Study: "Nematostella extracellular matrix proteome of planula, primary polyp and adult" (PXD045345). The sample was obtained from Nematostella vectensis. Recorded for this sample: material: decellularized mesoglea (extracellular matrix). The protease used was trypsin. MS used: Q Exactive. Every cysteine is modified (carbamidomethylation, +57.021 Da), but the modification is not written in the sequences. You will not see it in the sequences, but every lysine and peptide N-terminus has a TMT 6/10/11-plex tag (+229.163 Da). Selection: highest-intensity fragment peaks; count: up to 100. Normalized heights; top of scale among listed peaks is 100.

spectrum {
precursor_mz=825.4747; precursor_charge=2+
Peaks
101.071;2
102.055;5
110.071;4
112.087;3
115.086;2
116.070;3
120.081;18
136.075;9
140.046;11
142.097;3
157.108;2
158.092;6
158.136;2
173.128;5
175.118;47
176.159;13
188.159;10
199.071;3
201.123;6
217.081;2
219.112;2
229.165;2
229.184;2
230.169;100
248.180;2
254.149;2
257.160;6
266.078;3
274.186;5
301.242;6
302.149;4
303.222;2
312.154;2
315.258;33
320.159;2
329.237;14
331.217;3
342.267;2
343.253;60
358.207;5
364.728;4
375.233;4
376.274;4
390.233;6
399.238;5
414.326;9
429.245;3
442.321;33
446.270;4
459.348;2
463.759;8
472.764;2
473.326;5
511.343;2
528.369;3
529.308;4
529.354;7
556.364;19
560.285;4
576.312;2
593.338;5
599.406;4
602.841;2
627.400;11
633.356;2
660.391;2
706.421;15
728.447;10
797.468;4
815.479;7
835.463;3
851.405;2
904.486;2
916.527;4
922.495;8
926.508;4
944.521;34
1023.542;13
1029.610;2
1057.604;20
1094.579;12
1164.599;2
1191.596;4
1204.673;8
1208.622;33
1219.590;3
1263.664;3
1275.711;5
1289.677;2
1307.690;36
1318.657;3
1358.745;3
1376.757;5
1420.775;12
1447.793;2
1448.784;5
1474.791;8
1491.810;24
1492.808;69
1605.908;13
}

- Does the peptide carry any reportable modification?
  Nope.

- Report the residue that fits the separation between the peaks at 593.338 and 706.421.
  A gap of 113.083 fits leucine or isoleucine (L/I), residue mass 113.084.

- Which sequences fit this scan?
  LVNATSEIFATVR (prob. 99%)

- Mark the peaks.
  102.055: E immonium
112.087: R-17 immonium
120.081: F immonium
157.108: y(1)-18
158.092: y(1)-17
173.128: TV-28 internal
175.118: y(1)
199.071: SE-18 internal
201.123: TV internal
217.081: SE internal
219.112: FA internal
230.169: tag ion
257.160: y(2)-17
274.186: y(2)
302.149: FAT-18 internal
315.258: a(1)
320.159: FAT internal
343.253: b(1)
358.207: y(3)-17
375.233: y(3)
414.326: a(2)
429.245: y(4)-17
442.321: b(2)
446.270: y(4)
528.369: a(3)
556.364: b(3)
576.312: y(5)-17
593.338: y(5)
599.406: a(4)
627.400: b(4)
706.421: y(6)
728.447: b(5)
797.468: b(6)-18
815.479: b(6)
835.463: y(7)
904.486: y(8)-18
916.527: a(7)
922.495: y(8)
926.508: b(7)-18
944.521: b(7)
1023.542: y(9)
1029.610: a(8)
1057.604: b(8)
1094.579: y(10)
1191.596: y(11)-17
1204.673: b(9)
1208.622: y(11)
1275.711: b(10)
1289.677: y(12)-18
1307.690: y(12)
1358.745: b(11)-18
1376.757: b(11)

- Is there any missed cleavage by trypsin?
  No site was missed.

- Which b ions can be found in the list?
  b1, b2, b3, b4, b5, b6, b7, b8, b9, b10 and b11.